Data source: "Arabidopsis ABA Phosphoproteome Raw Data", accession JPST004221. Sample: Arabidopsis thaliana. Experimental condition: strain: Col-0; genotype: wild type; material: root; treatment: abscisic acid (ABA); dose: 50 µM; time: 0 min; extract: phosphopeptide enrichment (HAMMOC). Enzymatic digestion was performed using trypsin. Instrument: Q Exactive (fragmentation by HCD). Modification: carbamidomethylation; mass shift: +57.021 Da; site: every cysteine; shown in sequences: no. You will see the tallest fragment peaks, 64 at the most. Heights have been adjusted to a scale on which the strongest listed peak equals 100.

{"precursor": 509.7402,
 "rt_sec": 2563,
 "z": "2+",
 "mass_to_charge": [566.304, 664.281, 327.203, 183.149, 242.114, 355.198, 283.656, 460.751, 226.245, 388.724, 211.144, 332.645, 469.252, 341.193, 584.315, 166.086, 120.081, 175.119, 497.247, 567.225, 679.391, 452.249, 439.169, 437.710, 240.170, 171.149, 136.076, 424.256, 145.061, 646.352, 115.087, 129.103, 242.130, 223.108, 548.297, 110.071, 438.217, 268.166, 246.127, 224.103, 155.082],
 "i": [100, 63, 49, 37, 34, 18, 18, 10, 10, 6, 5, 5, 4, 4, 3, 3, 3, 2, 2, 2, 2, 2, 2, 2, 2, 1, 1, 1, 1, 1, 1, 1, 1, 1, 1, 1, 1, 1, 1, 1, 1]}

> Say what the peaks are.
y6-H3PO4	566.304
y6	664.281
a4	327.203
internal PI-CO	183.149
b3	242.114
b4	355.198
y6-H3PO4²⁺	283.656
prec-H3PO4²⁺	460.751
y8-H3PO4²⁺	388.724
internal PI	211.144
y6²⁺	332.645
y5-H3PO4	469.252
y3-H3PO4	341.193
y1	175.119
y5	567.225
y7-H3PO4	679.391
b5	452.249
y3	439.169
y8²⁺	437.710
a5	424.256
b2	145.061
internal GPI	268.166
b3-H2O	224.103
internal GP	155.082

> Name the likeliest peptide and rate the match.
SGPIPGAPS[Phospho]R
P(correct): 0.99
Also possible: nothing close

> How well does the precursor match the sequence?
Error +1.4 ppm vs. calculated m/z 509.7395.

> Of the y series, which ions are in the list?
y1, y3, y5, y6 and y8.